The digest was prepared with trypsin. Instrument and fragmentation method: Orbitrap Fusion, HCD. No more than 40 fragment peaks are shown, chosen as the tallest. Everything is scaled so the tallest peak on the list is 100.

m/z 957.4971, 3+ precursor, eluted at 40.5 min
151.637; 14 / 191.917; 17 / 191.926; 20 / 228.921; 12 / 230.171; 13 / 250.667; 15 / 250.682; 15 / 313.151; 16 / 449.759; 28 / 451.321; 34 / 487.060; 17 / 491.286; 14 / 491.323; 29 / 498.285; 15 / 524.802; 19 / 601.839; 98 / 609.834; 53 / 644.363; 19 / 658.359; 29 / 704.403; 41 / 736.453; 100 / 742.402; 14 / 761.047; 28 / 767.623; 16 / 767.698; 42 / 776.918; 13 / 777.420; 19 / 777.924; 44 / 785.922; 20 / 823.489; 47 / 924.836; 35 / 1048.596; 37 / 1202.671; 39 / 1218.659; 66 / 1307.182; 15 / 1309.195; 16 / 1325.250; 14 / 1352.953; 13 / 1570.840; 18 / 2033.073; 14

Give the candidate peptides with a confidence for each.
[+304.2071]-NREPPPPGS[+79.9663]PPASPGPQSPSTK[+304.2071] (0.99)

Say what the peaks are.
451.32 y1 | 736.45 y4 | 823.49 y5 | 1048.60 y7 | 524.80 y7^2+ | 1202.67 y9 | 601.84 y9^2+ | 777.92 y13^2+ | 704.40 b3 | 449.76 b5^2+ | 498.29 b6^2+ | 1218.66 b9-H3PO4 | 609.83 b9-H3PO4^2+ | 658.36 b10-H3PO4^2+ | 742.40 b12-H3PO4^2+ | 1570.84 b13-H3PO4 | 785.92 b13-H3PO4^2+ | 924.84 parent-H3PO4^3+ | 313.15 internal PQS

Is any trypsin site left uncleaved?
Uncut after R2; total 1.